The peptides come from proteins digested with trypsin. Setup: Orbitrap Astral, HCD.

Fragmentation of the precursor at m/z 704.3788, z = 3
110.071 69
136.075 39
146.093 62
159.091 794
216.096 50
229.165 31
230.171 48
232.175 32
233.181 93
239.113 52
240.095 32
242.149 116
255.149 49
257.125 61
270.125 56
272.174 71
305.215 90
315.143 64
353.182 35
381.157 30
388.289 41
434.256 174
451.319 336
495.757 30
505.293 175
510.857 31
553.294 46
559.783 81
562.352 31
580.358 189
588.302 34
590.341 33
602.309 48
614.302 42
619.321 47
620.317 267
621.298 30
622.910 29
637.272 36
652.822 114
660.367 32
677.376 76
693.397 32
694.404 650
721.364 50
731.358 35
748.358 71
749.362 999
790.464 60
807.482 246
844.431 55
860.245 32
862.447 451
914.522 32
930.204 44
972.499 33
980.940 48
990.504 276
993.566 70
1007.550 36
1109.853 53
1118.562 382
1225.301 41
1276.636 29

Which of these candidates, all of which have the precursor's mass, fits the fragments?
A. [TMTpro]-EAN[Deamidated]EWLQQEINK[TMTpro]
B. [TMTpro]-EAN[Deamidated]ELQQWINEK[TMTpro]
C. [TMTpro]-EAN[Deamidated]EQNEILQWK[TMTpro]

B.

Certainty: 99%
Peak labels:
- 749.362: b4
- 159.091: immonium W
- 694.404: y3
- 862.447: b5
- 1118.562: b7
- 451.319: y1
- 990.504: b6
- 620.317: b3
- 807.482: y4
- 580.358: y2
- 505.293: b2
- 434.256: b1
- 242.149: internal LQ
- 305.215: intact tag
- 677.376: y3-NH3
- 993.566: y5
- 315.143: internal QW
- 257.125: internal QQ
- 790.464: y4-NH3
- 844.431: b5-H2O
- 721.364: a4
- 602.309: b3-H2O
- 731.358: b4-H2O
- 972.499: b6-H2O
- 562.352: y2-H2O